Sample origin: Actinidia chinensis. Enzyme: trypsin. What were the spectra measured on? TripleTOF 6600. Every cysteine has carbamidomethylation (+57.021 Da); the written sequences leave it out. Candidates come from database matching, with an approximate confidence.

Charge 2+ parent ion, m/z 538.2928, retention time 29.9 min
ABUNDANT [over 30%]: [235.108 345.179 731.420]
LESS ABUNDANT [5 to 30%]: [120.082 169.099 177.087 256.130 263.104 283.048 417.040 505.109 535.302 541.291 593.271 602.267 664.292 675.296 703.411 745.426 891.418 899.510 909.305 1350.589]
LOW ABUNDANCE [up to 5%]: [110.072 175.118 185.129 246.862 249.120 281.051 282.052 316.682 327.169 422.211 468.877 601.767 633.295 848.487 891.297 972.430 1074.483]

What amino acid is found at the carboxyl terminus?
A, alanine.

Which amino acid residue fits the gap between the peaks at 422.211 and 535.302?
They sit 113.091 apart, and that matches leucine or isoleucine (L/I) (residue mass 113.084).

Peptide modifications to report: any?
No, there is none to report.

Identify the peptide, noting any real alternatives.
HNGLLPVPASA, probability 0.85

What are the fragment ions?
110.07: H immonium
169.10: internal-PA
177.09: y2
256.13: internal-PAS
316.68: b6++
327.17: y4-H2O
345.18: y4
422.21: b4
535.30: b5
541.29: y6
731.42: b7
899.51: b9

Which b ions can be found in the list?
b4, b5, b6, b7 and b9.